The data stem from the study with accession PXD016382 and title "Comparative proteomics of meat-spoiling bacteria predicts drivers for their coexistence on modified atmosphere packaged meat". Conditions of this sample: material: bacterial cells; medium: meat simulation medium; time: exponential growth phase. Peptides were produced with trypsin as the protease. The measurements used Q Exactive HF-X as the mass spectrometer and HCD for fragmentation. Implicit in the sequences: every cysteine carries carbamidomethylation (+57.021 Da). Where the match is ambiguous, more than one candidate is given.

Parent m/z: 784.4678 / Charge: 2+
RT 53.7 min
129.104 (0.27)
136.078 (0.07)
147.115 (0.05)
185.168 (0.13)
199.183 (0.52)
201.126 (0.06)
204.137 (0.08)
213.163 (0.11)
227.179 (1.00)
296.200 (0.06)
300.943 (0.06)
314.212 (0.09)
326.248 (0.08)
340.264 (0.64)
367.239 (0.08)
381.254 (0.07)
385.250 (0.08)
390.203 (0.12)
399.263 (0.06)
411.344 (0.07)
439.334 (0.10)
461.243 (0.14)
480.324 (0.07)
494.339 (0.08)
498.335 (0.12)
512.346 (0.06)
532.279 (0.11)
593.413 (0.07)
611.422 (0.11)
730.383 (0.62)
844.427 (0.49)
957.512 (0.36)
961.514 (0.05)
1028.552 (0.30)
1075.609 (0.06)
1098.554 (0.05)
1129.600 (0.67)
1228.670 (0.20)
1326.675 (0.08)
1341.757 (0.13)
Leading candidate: LILVTAINPTAAGEGK, very strong, 99%
Mass error: +14.6 ppm
Matched intensity: 87%
Cleavages seen: 12 of 15
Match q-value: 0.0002
Source protein: Formate--tetrahydrofolate ligase (fhs, A0A2X0RNJ5)
Location: 58-73
Precursor neutral mass: 1566.921 Da
Order not shown by the fragments: P9-T10, G13-E14
Identified fragments:
147.12 y1
204.14 y2
390.20 y4
461.24 y5
532.28 y6
730.38 y8
844.43 y9
957.51 y10
1028.55 y11
1129.60 y12
1228.67 y13
1341.76 y14
227.18 b2
340.26 b3
439.33 b4
611.42 b6
129.10 y1-H2O
593.41 b6-H2O
199.18 a2
185.17 int LV-CO
201.13 int VT
213.16 int LV
296.20 int LVT-H2O
314.21 int LVT
326.25 int ILV
385.25 int LVTA